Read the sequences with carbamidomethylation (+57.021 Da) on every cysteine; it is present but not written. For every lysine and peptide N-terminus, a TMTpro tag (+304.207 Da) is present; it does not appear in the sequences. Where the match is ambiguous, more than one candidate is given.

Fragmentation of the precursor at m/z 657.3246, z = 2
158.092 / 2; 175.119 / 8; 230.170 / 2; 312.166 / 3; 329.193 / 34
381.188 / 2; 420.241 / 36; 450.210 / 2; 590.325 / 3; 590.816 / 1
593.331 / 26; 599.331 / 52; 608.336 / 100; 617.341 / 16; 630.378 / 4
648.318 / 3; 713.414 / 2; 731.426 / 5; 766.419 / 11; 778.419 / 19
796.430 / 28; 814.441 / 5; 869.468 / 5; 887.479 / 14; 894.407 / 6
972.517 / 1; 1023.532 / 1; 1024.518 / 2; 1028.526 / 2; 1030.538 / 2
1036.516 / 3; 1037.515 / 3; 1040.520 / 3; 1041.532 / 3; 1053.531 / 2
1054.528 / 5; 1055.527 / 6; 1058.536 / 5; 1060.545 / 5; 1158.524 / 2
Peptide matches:
1) DPLTSS(+79.97)PGR | 85%
2) DPLTS(+79.97)SPGR | 10%
Molecular formula: C46[13C]7H90N13[15N]2O21P | Intensity explained: 57% | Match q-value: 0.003 | Protein's organism: Homo sapiens | Measured neutral mass: 1312.635 Da | Order not shown by the fragments: P2-L3, S5-S6, P7-G8
Matched peaks (first sequence): 158.092 y(1)-17; 175.119 y(1); 312.166 y(3)-17; 329.193 y(3); 420.241 b(1); 608.336 precursor-98^2+; 630.378 b(3); 648.318 precursor-18^2+; 713.414 b(4)-18; 731.426 b(4); 796.430 y(8)-98; 887.479 b(6)-98; 894.407 y(8)

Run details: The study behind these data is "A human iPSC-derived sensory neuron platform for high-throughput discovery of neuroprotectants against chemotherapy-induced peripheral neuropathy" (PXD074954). This sample is of Homo sapiens origin. Sample conditions: run type: fraction series; extract: Fe-NTA phosphopeptide enrichment; fraction: 9. Cleaved with trypsin. The spectra come from Orbitrap Ascend, and fragmentation was by HCD.